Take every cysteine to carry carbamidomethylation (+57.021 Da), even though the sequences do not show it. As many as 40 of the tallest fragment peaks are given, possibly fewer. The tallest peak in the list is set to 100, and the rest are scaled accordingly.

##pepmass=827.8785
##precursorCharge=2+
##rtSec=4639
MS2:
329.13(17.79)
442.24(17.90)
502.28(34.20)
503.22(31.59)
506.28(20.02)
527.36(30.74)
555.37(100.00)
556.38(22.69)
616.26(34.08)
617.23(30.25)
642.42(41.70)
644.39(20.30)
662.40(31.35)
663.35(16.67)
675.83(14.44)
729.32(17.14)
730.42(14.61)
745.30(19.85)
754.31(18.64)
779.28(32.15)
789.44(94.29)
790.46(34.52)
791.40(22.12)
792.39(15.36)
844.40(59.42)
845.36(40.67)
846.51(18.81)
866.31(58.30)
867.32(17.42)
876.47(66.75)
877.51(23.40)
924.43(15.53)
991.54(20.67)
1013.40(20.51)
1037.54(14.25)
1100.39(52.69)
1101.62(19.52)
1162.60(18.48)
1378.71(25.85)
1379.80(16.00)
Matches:
* TARLISFSN[Deamidated]GNSEEE (95%)
PTMs: deamidation on N9; Monoisotopic mass: 1653.7482 Da; Error: -3.5 ppm; Share of listed intensity explained: 60%; Taxon: Schizosaccharomyces pombe; Neutral mass: 1653.742 Da; Stretches of unproven order: T1-R3, G10-N11, S12-E13
Matched peaks: 555.37 (b5) | 789.44 (b7) | 876.47 (b8) | 866.31 (y8) | 1100.39 (y10) | 642.42 (b6) | 790.46 (b7+i) | 779.28 (y7) | 527.36 (a5) | 1378.71 (b13) | 877.51 (b8+i) | 556.38 (b5+i) | 991.54 (b9) | 1013.40 (y9) | 754.31 (b14^2) | 1162.60 (b11) | 442.24 (b4) | 329.13 (b3) | 867.32 (y8+i) | 1379.80 (b13+i)

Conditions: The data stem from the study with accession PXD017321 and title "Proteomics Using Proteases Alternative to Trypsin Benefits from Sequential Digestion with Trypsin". Sample: Schizosaccharomyces pombe OY26. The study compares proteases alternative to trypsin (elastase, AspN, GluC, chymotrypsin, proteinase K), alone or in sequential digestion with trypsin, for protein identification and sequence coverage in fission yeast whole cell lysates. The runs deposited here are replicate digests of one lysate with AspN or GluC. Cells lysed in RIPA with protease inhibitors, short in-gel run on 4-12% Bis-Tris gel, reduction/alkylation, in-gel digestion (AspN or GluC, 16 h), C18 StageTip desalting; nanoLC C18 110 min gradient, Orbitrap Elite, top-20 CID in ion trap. The sample: strain: oy26; material: whole cell lysate; extract: in-gel digest with GluC. The digestion used Glu-C. MS/MS on LTQ Orbitrap Elite, fragmentation by CID. Fragment masses are of low resolution, good to about 0.5 m/z.